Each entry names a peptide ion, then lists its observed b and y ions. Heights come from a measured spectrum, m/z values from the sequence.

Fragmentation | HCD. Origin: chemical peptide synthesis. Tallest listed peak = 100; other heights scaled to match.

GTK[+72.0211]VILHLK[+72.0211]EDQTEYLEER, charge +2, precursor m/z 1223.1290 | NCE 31
175.119 100 = y1
304.162 30 = y2
359.193 37 = b3
433.204 8 = y3
458.261 55 = b4
546.288 27 = y4
571.345 32 = b5
632.369 3 = b10++
656.289 3 = y10++
684.429 14 = b6
709.352 12 = y5
821.488 26 = b7
838.394 12 = y6
881.418 36 = y13++
934.572 16 = b8
937.960 17 = y14++
994.502 37 = y15++
1044.036 25 = y16++
1067.500 24 = y8
1134.688 13 = b9
1182.527 7 = y9
1194.618 11 = y18++
1263.731 4 = b10
1311.570 8 = y10
1378.758 10 = b11
1511.686 47 = y11
1624.770 32 = y12
1761.829 11 = y13
1874.913 18 = y14
1987.997 21 = y15

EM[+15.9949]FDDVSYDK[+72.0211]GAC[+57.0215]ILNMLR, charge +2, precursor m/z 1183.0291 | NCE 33
175.119 100 = y1
277.085 41 = b2
288.203 15 = y2
419.243 16 = y3
533.286 29 = y4
646.370 29 = y5
759.455 21 = y6
1047.544 22 = y9

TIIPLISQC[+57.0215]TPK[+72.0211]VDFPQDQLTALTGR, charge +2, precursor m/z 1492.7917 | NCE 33
175.119 10 = y1
215.139 39 = b2
232.140 20 = y2
328.223 14 = b3
333.188 32 = y3
425.276 26 = b4
446.272 29 = y4
517.309 27 = y5
538.360 23 = b5
618.357 31 = y6
651.444 13 = b6
731.441 15 = y7
738.476 2 = b7
859.500 55 = y8
866.535 2 = b8
929.489 7 = y16++
942.003 4 = b16++
974.527 13 = y9
980.013 1 = y17++
1102.585 5 = y10
1184.117 1 = b20++
1199.638 100 = y11
1346.706 80 = y12
1377.225 6 = b24++
1461.733 60 = y13
1560.802 20 = y14
1760.918 5 = y15
1857.970 57 = y16
1959.018 12 = y17

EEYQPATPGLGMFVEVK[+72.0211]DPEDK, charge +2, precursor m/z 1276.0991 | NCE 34
147.113 5 = y1
259.092 48 = b2
262.140 19 = y2
422.156 13 = b3
488.235 100 = y4
550.214 8 = b4
603.262 10 = y5
803.378 27 = y6
819.352 10 = b7
866.927 13 = y15++
902.447 21 = y7
916.405 5 = b8
1031.489 26 = y8
1032.485 7 = b18++
1130.558 20 = y9
1277.626 19 = y10
1408.667 7 = y11
1465.688 13 = y12
1732.846 29 = y15

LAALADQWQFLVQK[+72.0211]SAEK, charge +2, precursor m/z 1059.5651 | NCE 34
147.113 15 = y1
185.128 83 = b2
256.166 100 = b3
276.155 10 = y2
347.193 13 = y3
369.250 15 = b4
434.225 38 = y4
440.287 6 = b5
555.314 4 = b6
634.341 41 = y5
683.372 5 = b7
762.399 40 = y6
861.468 44 = y7
869.452 9 = b8
974.552 35 = y8
1121.620 49 = y9
1144.579 5 = b10
1249.679 31 = y10
1435.758 29 = y11
1563.817 8 = y12
1678.844 13 = y13
1749.881 4 = y14

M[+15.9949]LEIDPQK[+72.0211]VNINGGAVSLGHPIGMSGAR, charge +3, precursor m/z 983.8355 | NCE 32
175.119 18 = y1
246.156 14 = y2
261.127 21 = b2
261.129 21 = y5++
303.178 4 = y3
346.181 3 = y7++
390.169 35 = b3
390.210 4 = y4
463.237 4 = y9++
503.253 3 = b4
522.258 1 = b8++
578.271 8 = y6
618.280 6 = b5
641.340 3 = y13++
705.370 3 = y15++
742.377 3 = b12++
788.408 21 = y8
790.902 2 = y17++
799.398 9 = b14++
834.917 5 = b15++
843.392 1 = b7
847.444 5 = y18++
904.465 13 = y19++
925.467 5 = y9
953.999 6 = y20++
982.489 10 = y10
984.509 100 = b18++
1013.020 3 = b19++
1081.549 1 = b20++
1118.087 1 = y22++
1166.613 24 = y23++
1182.605 6 = y12
1224.127 2 = y24++
1256.619 5 = b10
1281.673 4 = y13
1352.675 1 = b26++
1409.732 1 = y15
1466.753 3 = y16
1483.746 2 = b12
1580.796 6 = y17
1597.789 1 = b14
1807.923 1 = y19
1906.992 1 = y20